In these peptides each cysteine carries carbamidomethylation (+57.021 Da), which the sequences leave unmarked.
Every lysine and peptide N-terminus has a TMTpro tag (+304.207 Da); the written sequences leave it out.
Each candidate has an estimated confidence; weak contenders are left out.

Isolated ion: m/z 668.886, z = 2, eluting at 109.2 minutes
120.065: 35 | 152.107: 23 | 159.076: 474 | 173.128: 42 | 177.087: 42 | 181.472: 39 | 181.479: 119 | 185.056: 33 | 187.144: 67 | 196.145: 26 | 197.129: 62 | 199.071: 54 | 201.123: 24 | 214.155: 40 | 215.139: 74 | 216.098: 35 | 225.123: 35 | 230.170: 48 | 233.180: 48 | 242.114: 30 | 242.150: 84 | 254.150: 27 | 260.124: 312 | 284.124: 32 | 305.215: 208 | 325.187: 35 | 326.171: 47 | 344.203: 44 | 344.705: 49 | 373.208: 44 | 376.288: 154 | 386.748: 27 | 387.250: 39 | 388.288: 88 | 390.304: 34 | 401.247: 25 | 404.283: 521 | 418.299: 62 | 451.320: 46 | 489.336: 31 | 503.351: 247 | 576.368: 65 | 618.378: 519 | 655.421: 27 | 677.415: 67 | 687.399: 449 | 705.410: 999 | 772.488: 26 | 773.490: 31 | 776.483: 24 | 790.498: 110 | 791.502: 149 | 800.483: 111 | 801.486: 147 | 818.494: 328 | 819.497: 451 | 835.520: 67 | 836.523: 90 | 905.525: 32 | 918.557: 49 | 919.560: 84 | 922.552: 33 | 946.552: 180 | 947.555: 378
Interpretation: VVDSLQLTGT
Match probability: 0.99
Share of listed intensity explained: 66%
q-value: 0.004
Source protein: Peroxiredoxin-6 (Prdx6, O08709)
Location: 163-172
Species: Mus musculus
Precursor neutral mass: 1335.757 Da
Peptide ends: one end was not made by the enzyme
Marked peaks:
mz,ion
120.065,y_1
159.076,y_2-H2O
173.128,internal SL-CO
177.087,y_2
187.144,internal LT-CO
197.129,internal LT-H2O
201.123,internal SL
214.155,internal LQ-CO
215.139,internal LT
242.150,internal LQ
260.124,y_3-H2O
305.215,cleaved tag
373.208,y_4-H2O
376.288,a_1
404.283,b_1
503.351,b_2
618.378,b_3
677.415,a_4
687.399,b_4-H2O
705.410,b_4
790.498,a_5
800.483,b_5-H2O
818.494,b_5
918.557,a_6
946.552,b_6

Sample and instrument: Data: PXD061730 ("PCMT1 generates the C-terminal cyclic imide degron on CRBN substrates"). Species listed for the study: Homo sapiens and Mus musculus. Sample conditions: run type: fraction series; material: hippocampus; tmt channels: wild type and Crbn knockout mice (4 each); fraction: 4. Protein cleavage by trypsin. Fragmentation by HCD; spectra measured on Orbitrap Eclipse.